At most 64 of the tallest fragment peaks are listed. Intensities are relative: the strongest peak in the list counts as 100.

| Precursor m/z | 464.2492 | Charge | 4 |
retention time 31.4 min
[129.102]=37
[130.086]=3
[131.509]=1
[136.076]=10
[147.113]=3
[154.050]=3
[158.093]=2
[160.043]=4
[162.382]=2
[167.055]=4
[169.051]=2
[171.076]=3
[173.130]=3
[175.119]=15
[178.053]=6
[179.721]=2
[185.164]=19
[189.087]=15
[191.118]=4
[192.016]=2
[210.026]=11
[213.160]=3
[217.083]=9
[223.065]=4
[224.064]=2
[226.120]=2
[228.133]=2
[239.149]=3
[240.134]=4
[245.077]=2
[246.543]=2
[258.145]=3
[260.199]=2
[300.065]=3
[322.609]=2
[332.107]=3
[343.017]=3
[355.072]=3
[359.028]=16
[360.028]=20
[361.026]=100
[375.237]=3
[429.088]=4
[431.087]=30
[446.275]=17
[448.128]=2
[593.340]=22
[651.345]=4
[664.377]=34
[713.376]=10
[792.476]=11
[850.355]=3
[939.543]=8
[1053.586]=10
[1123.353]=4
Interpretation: VISEDEKNFKAFASLR
Confidence: 0.99
Formula: C83H132N22O26
Theoretical neutral mass: 1852.9683 Da
Precursor error: -0.3 ppm
Intensity explained: 31%
Cleavages seen: 10 of 15
Precursor neutral mass: 1852.968 Da
Peaks accounted for:
y1-NH3	158.09
y1	175.12
a2	185.16
b2	213.16
internal SED	332.11
y3	375.24
y4	446.28
y5	593.34
y6	664.38
y12^2	713.38
y7	792.48
y8	939.54
y9	1053.59

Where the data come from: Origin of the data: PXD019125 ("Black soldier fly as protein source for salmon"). In terms of species, the sample is from Salmo salar. Protease for the digest: trypsin. The fragmentation method was HCD, and the measurements were made on Q Exactive.